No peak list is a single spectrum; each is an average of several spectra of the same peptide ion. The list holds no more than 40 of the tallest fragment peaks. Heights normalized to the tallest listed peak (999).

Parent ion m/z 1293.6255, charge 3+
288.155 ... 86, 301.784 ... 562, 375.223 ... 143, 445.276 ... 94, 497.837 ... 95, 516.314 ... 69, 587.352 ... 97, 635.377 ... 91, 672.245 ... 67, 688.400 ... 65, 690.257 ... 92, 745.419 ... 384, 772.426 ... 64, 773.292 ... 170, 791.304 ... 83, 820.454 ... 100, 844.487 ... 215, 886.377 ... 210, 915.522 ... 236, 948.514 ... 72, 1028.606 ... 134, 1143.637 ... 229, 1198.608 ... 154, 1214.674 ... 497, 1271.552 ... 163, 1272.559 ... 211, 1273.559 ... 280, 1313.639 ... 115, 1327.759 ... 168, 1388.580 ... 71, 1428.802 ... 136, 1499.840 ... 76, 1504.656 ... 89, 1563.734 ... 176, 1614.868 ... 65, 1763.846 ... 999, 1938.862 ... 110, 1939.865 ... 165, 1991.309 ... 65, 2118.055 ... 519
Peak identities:
* 1763.846 = y15
* 1563.734 = y13
* 1198.608 = y10
* 375.223 = y3
* 1313.639 = y11
* 820.454 = y7
* 635.377 = y5
* 288.155 = int. TVS
* 948.514 = y8
* 688.400 = y6-H2O
ID: E(pyro)NGTTHQKYIQDQHPEVKTVSYDSYQNAFIDLK
Confidence: 0.90
Modified residues: cyclisation to pyroglutamate on E1; Molecular formula: C172H256N46O57; Explained intensity: 27%; Bonds covered: 8 of 32; Protein: ABC transporter arginine-binding protein 1 (artJ, P30860); Protein's organism: Escherichia coli

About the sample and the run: Sample: Escherichia coli. The spectra were recorded with HCD fragmentation.